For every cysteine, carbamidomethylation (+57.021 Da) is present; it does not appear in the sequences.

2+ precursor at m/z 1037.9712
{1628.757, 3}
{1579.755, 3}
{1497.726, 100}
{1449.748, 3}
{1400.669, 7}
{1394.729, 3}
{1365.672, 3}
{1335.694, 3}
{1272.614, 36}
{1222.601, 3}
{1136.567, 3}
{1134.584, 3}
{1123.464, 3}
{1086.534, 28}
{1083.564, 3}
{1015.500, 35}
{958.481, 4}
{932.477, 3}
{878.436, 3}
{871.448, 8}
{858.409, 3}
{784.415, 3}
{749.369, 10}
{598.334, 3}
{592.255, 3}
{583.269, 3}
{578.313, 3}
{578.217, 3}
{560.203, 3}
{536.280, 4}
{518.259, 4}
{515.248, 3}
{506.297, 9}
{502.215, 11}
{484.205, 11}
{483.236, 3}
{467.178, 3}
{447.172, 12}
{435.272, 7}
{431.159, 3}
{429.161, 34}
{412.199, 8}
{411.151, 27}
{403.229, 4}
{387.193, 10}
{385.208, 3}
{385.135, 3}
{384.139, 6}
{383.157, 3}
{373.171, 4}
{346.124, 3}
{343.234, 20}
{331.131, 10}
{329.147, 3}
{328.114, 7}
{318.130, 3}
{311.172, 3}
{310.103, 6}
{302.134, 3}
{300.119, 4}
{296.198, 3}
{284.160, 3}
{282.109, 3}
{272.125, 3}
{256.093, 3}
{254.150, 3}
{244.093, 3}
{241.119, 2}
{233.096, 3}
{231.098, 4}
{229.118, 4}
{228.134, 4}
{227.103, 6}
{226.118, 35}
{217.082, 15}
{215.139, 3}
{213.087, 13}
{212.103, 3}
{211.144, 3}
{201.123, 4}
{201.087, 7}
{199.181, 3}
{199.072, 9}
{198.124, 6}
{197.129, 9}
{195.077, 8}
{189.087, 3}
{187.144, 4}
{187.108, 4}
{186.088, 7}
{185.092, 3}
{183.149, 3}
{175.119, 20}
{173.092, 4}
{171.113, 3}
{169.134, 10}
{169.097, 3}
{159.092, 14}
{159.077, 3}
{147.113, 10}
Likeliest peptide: ETDTMPQWAGSSWYFLR
Estimated confidence: 0.99
Runners-up: none close
PTMs: none | Molecular formula: C95H131N23O28S | Intensity explained: 57% | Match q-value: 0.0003 | Precursor neutral mass: 2073.928 Da | Order not shown by the fragments: E1-T2, F15-L16
Peak assignments: [(175.12, "y1 +R"), (435.27, "y3 +FL"), (598.33, "y4 +Y"), (784.42, "y5 +W"), (871.45, "y6 +S"), (958.48, "y7 +S"), (1015.50, "y8 +G"), (1086.53, "y9 +A"), (1272.61, "y10 +W"), (1400.67, "y11 +Q"), (1497.73, "y12 +P"), (749.37, "y12^2+"), (1628.76, "y13 +M"), (231.10, "b2 +ET"), (346.12, "b3 +D"), (447.17, "b4 +T"), (578.22, "b5 +M"), (213.09, "b2-H2O"), (328.11, "b3-H2O"), (429.16, "b4-H2O"), (560.20, "b5-H2O"), (318.13, "a3"), (189.09, "internal TD-CO"), (198.12, "internal PQ-CO"), (199.07, "internal TD-H2O"), (217.08, "internal TD"), (226.12, "internal PQ"), (233.10, "internal TM"), (412.20, "internal PQW"), (483.24, "internal PQWA"), (159.09, "imm W")]

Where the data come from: The protease used was trypsin. Fragmentation was carried out by HCD, with Q Exactive as the instrument.